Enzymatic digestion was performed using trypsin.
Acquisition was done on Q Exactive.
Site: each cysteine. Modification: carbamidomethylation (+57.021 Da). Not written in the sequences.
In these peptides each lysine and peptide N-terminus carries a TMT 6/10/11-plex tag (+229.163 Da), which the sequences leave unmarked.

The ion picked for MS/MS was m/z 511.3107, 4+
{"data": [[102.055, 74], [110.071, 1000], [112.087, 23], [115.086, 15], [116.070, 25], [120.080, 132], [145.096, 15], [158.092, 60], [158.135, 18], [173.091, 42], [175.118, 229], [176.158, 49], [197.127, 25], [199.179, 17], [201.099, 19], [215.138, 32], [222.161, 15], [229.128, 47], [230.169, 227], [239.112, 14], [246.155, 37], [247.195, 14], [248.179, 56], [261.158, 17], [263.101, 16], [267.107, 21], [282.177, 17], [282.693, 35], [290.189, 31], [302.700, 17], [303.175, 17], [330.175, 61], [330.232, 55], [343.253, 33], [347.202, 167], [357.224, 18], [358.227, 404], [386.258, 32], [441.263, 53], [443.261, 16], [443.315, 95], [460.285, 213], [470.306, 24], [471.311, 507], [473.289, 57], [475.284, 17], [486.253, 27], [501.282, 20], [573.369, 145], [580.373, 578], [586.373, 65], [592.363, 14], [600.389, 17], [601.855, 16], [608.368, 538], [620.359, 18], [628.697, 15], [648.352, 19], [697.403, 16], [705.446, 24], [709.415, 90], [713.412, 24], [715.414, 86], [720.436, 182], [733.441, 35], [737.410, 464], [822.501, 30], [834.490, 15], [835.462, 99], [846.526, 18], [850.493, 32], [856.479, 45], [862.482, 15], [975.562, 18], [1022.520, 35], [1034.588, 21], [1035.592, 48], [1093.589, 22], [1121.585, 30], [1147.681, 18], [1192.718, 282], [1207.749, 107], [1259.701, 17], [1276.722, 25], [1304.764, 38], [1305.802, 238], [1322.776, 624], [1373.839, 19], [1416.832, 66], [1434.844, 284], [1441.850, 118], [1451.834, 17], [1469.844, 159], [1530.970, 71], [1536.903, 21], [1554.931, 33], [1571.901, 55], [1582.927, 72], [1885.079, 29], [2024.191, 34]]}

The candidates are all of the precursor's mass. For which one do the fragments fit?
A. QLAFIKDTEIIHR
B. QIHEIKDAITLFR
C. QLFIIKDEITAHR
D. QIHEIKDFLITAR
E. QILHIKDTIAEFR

Pick D, QIHEIKDFLITAR. Compare the matched b and y ions: 5 for A, 15 for B, 4 for C, 20 for D and 5 for E.

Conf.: 99%
Fragment matches: 102.055 [Imm-E]; 110.071 [Imm-H]; 112.087 [Imm-R-NH3]; 120.080 [Imm-F]; 145.096 [internal TA-CO]; 158.092 [y1-NH3]; 173.091 [internal TA]; 175.118 [y1]; 197.127 [internal IT-H2O]; 215.138 [internal IT]; 229.128 [y2-NH3]; 230.169 [tag ion]; 239.112 [internal HE-CO]; 246.155 [y2]; 261.158 [internal FL]; 263.101 [internal DF]; 267.107 [internal HE]; 330.175 [y3-NH3]; 330.232 [a1]; 347.202 [y3]; 358.227 [b1]; 443.261 [y4-NH3]; 443.315 [a2]; 460.285 [y4]; 471.311 [b2]; 473.289 [internal KD]; 573.369 [y5]; 580.373 [a3]; 586.373 [internal IKD]; 600.389 [internal EIK]; 608.368 [b3]; 620.359 [internal KDF]; 709.415 [y10-NH3++]; 715.414 [internal EIKD]; 720.436 [y6]; 733.441 [internal IKDF]; 737.410 [b4]; 822.501 [a5]; 834.490 [y12-NH3++]; 835.462 [y7]; 850.493 [b5]; 1192.718 [y8]; 1207.749 [b6]; 1304.764 [b7-H2O]; 1305.802 [y9]; 1322.776 [b7]; 1416.832 [y10-H2O]; 1434.844 [y10]; 1441.850 [a8]; 1451.834 [b8-H2O]; 1469.844 [b8]; 1554.931 [a9]; 1571.901 [y11]; 1582.927 [b9]